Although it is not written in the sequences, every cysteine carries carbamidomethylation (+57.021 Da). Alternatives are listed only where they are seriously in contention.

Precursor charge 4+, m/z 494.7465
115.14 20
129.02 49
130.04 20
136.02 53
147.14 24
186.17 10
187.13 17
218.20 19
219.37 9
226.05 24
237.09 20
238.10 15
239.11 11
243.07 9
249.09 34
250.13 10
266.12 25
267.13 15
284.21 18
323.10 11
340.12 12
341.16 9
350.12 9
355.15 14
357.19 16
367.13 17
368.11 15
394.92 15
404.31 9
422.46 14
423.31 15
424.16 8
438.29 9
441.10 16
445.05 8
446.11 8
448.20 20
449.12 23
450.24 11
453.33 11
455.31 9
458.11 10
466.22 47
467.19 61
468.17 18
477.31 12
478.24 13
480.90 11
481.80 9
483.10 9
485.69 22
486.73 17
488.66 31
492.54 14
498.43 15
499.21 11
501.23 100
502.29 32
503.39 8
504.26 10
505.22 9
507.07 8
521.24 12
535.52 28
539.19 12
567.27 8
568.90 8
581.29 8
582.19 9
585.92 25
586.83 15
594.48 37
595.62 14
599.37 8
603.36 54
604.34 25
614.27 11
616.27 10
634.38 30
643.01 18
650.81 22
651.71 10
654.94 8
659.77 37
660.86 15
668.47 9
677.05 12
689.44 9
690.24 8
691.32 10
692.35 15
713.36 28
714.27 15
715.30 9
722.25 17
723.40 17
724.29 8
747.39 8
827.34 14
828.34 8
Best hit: HQ[+0.9840]TVPQNTGGKNPDPWAK
Conf.: low, 55%
Alternative assignments: HQTVPQ[+0.9840]NTGGKNPDPWAK, very low, 20%; HQTVPQN[+0.9840]TGGKNPDPWAK, very low, 15%
Measured neutral mass: 1974.957 Da
Fragment matches for the leading candidate: y1 +K (147.14), y2 +A (218.20), y3 +W (404.31), y4 +P (501.23), y5 +D (616.27), y6 +P (713.36), y7 +N (827.34), y10^2+ +GGK (535.52), y11^2+ +T (585.92), y12^2+ +N (643.01), b4 (467.19), b6 +PQ (692.35), y1-H2O (129.02), b2-H2O (249.09), a3 (340.12), b4 iso1 (468.17), y4 iso1 (502.29), y6 iso1 (714.27), y7 iso1 (828.34)

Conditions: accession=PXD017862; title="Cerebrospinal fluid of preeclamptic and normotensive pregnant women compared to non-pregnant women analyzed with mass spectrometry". Species: Homo sapiens. Conditions of this sample: material: cerebrospinal fluid; clinical group: non-pregnant. Enzyme used for proteolysis: trypsin. Fragmentation: HCD; instrument: Orbitrap Fusion Lumos. MS2 resolution: low (0.5 m/z tolerance).